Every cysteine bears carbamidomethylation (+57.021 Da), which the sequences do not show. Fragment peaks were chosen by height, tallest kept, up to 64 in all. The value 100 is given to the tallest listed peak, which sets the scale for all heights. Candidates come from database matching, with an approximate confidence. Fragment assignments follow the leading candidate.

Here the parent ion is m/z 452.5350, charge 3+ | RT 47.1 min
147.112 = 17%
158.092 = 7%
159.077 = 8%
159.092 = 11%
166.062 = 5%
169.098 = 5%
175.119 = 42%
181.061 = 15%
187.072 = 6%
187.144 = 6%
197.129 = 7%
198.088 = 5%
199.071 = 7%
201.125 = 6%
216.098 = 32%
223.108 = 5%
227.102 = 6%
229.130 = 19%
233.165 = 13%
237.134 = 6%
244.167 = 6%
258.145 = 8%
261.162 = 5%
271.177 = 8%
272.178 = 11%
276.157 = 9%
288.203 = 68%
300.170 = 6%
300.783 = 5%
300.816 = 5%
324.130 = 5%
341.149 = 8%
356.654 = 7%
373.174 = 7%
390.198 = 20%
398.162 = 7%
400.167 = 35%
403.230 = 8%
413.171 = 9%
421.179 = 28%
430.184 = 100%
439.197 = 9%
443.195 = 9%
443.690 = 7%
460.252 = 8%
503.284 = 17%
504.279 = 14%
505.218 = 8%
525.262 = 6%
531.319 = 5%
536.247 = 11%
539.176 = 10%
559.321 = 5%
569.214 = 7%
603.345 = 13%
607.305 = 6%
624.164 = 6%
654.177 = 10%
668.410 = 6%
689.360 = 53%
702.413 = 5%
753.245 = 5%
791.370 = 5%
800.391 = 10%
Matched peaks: 158.09: y1-NH3+ | 175.12: y1+ | 271.18: y2-NH3+ | 288.20: y2+ | 403.23: y3+ | 504.28: y4+ | 603.35: y5+ | 654.18: b5+ | 702.41: y6+ | 753.25: b6+
Putative peptide: SRNDQVVTDLR, carrying an iron(III) ion in place of three protons (+52.911 Da) at an undetermined site
Chance of being right: 90%
Protein match: Argininosuccinate lyase (Asl, P20673); Taxon: Rattus norvegicus

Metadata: Source species: Rattus norvegicus. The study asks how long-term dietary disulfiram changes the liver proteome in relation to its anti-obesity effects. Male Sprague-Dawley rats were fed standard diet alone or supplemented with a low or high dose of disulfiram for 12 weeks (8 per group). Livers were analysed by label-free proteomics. Sample conditions: strain: Sprague-Dawley; material: liver; treatment: none (standard diet alone); dose: 0 mg/kg body weight; medium: standard diet; time: 12 weeks. Protein cleavage by trypsin. The instrument was Q Exactive, and the fragmentation method was HCD.